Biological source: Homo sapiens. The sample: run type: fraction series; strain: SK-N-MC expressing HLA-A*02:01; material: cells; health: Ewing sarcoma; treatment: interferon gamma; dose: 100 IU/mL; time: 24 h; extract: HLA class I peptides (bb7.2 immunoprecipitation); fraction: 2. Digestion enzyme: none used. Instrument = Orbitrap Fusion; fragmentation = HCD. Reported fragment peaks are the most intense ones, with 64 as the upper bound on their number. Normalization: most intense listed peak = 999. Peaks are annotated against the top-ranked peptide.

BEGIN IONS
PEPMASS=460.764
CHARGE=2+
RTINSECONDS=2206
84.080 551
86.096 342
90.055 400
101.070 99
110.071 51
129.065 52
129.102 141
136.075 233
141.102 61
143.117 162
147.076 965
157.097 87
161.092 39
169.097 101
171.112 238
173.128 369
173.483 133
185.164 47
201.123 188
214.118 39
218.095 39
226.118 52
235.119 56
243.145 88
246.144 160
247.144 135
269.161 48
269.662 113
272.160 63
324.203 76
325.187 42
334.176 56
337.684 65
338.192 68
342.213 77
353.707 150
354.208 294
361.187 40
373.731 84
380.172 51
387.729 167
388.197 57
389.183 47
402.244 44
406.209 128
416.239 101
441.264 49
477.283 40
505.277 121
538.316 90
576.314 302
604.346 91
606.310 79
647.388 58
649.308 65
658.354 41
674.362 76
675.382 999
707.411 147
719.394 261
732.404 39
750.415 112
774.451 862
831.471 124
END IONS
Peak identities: 84.080 Imm-K-NH3; 90.055 y1; 129.065 y2-H2O; 129.102 internal VG-CO; 136.075 Imm-Y; 143.117 a2; 147.076 y2; 157.097 internal VG; 171.112 b2; 214.118 internal NV; 243.145 internal KN; 246.144 y3; 334.176 b3; 338.192 b6²⁺; 342.213 internal KNV; 387.729 b7²⁺; 406.209 internal YKN; 416.239 b8²⁺; 505.277 internal YKNV; 576.314 b5; 647.388 a6; 658.354 b6-NH3; 675.382 b6; 750.415 y7; 774.451 b7; 831.471 b8
First choice: VAYKNVVGA
Match confidence: firm
PTMs: none | Molecular formula: C42H69N11O12 | Bond coverage: 6 of 8 | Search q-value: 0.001 | Stretches of unproven order: V1-A2, K4-N5